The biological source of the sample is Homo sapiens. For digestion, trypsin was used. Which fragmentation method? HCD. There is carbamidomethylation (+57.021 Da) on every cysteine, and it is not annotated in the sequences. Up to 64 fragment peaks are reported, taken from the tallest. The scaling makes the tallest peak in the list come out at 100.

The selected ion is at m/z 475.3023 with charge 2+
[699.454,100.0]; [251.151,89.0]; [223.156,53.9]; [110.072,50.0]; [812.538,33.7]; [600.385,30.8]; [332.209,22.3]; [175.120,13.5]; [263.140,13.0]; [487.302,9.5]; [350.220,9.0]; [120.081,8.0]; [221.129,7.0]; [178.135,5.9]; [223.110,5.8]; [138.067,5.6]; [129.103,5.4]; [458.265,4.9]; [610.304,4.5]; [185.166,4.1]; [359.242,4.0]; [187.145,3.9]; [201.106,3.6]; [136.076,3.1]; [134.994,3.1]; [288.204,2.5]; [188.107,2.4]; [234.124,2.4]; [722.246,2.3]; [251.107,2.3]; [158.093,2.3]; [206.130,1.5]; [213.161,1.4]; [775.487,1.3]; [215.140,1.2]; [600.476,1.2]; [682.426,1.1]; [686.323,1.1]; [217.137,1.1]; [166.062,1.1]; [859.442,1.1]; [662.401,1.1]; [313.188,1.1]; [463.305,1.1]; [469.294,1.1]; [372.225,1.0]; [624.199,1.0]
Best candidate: HLVLQALR
Reliability: 99%
Modified residues: none
Elemental formula: C43H76N14O10
Mass error: +3.3 ppm
Share of listed intensity explained: 82%
Observed mass: 948.590 Da
Annotated peaks: [(110.072, "imm(H)"), (158.093, "y1-NH3"), (175.120, "y1"), (185.166, "int. LV-CO"), (213.161, "int. LV"), (223.156, "a2"), (251.151, "b2"), (288.204, "y2"), (313.188, "int. LQA"), (332.209, "b3-H2O"), (350.220, "b3"), (359.242, "y3"), (463.305, "b4"), (487.302, "y4"), (600.385, "y5"), (662.401, "b6"), (682.426, "y6-NH3"), (699.454, "y6"), (775.487, "b7"), (812.538, "y7")]